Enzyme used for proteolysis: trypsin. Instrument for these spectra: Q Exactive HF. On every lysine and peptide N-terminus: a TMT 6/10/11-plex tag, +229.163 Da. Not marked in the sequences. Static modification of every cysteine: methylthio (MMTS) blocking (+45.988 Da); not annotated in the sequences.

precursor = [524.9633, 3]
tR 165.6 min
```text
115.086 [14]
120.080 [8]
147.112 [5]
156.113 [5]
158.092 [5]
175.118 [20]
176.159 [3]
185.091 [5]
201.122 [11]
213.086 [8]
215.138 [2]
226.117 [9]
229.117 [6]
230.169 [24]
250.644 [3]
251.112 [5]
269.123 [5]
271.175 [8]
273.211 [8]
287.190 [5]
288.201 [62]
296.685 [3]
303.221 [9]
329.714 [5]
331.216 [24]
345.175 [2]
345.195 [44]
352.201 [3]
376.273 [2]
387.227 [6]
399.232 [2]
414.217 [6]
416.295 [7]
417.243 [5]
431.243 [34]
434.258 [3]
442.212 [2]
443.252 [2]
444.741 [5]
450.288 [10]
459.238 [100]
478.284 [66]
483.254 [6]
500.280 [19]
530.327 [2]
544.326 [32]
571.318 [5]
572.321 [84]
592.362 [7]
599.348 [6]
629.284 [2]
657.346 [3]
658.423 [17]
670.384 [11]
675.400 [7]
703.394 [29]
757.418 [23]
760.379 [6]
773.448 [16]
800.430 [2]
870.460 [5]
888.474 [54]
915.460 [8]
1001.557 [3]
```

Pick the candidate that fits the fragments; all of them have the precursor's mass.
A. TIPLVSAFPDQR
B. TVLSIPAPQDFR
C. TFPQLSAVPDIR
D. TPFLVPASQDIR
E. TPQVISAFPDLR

C (TFPQLSAVPDIR). b and y ions matched in the spectrum: 2 for A, 3 for B, 10 for C, 3 for D and 5 for E.

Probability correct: 0.90
Fragment ions:
m/z 120.080: Imm-F
m/z 158.092: y_1-NH3
m/z 175.118: y_1
m/z 230.169: cleaved tag
m/z 250.644: y_4^2
m/z 271.175: y_2-NH3
m/z 288.201: y_2
m/z 303.221: a_1
m/z 331.216: b_1
m/z 450.288: a_2
m/z 478.284: b_2
m/z 483.254: y_4-NH3
m/z 500.280: y_4
m/z 599.348: y_5
m/z 670.384: y_6
m/z 675.400: a_4
m/z 703.394: b_4
m/z 757.418: y_7